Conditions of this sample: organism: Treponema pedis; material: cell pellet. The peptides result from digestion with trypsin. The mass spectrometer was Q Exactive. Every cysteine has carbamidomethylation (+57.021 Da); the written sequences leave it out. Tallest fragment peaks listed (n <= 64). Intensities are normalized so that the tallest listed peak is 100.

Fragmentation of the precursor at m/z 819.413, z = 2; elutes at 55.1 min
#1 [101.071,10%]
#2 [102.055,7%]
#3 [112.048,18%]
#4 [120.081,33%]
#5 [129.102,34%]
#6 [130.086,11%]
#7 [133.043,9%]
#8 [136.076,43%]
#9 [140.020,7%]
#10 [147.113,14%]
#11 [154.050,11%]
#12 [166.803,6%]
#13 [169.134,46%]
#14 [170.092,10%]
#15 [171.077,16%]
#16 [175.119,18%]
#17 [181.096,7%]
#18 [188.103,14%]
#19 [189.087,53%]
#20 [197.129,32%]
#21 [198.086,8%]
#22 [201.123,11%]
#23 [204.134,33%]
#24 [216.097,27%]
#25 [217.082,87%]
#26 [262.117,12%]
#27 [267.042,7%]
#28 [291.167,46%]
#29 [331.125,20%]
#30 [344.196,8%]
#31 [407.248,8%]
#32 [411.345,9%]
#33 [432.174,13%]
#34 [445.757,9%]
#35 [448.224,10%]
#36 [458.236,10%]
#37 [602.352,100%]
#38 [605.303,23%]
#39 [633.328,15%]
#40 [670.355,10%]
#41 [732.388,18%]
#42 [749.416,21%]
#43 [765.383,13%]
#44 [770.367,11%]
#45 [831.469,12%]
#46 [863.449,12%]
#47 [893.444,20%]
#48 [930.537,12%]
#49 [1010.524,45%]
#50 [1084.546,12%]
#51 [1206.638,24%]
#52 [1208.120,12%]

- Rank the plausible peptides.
  #1 SENTPVFNFPTISGK	99%

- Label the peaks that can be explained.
  147.113 (y1) | 204.134 (y2) | 291.167 (y3) | 602.352 (y6) | 749.416 (y7) | 863.449 (y8) | 1010.524 (y9) | 1206.638 (y11) | 217.082 (b2) | 331.125 (b3) | 432.174 (b4) | 129.102 (y1-H2O) | 130.086 (y1-NH3) | 732.388 (y7-NH3) | 189.087 (a2) | 169.134 (internal PV-CO) | 188.103 (internal NT-CO) | 197.129 (internal PV) | 198.086 (internal NT-H2O) | 201.123 (internal IS) | 216.097 (internal NT) | 262.117 (internal FN) | 344.196 (internal PVF) | 458.236 (internal PVFN) | 102.055 (E immonium) | 120.081 (F immonium)

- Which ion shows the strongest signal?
  m/z 602.352 is due to y6, that is, the last 6 residues (PTISGK), charge 1+.

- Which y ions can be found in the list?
  y1, y2, y3, y6, y7, y8, y9 and y11.

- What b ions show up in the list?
  b2, b3 and b4.